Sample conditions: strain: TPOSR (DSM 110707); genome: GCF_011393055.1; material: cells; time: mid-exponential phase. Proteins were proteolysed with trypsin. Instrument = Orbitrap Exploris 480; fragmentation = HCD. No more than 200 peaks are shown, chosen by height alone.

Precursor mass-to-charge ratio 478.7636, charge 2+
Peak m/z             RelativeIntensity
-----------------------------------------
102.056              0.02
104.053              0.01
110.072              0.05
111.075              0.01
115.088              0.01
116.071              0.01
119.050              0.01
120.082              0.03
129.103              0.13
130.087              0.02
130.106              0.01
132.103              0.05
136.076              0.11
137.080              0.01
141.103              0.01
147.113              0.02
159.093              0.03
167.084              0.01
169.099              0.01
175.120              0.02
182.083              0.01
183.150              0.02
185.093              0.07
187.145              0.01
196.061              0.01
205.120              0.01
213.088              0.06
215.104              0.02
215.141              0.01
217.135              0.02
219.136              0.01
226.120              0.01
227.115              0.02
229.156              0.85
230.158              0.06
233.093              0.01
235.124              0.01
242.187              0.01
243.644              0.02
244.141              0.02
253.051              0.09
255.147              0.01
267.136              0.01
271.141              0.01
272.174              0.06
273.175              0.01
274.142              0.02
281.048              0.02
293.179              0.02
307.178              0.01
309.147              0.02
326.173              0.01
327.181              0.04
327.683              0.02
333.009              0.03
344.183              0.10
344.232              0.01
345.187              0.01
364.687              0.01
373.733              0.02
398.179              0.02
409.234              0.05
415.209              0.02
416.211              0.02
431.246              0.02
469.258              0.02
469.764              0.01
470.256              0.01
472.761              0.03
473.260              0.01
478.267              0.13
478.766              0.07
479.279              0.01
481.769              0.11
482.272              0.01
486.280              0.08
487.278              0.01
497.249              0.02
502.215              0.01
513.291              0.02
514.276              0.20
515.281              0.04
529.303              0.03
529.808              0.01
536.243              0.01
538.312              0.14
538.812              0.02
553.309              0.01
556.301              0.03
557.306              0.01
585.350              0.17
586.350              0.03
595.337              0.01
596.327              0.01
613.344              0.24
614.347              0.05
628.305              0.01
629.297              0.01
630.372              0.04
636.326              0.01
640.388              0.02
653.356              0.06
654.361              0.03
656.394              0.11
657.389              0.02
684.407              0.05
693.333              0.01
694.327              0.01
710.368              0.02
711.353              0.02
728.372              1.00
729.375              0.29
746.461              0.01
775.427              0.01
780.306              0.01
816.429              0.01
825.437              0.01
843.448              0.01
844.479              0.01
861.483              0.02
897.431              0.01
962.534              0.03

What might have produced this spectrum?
{"SRGNVVDPL": "very strong, 99%"}

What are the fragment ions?
y1	132.103
int. DP-CO	185.093
int. DP	213.088
int. VD	215.104
b2-NH3	227.115
y2	229.156
y2 isotope	230.158
b2	244.141
int. GNV	271.141
b6++	307.178
y3-H2O	326.173
y3	344.183
y3 isotope	345.187
b7++	364.687
b4-NH3	398.179
b4	415.209
prec++	478.766
a5	486.280
b5-NH3	497.249
b5	514.276
b5 isotope	515.281
a6	585.350
a6 isotope	586.350
b6-H2O	595.337
b6	613.344
b6 isotope	614.347
b7-H2O	710.368
b7-NH3	711.353
b7	728.372
b7 isotope	729.375

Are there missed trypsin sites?
The missed-cleavage count is 1, with no cut after R2.

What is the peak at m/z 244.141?
m/z: 244.141 | Ion: b2 | Description: the first 2 residues (SR), charge 1+

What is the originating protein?
Methionine--tRNA ligase (metG, A0A6N7IUB2, Desulfofundulus thermobenzoicus), residues 300 to 308.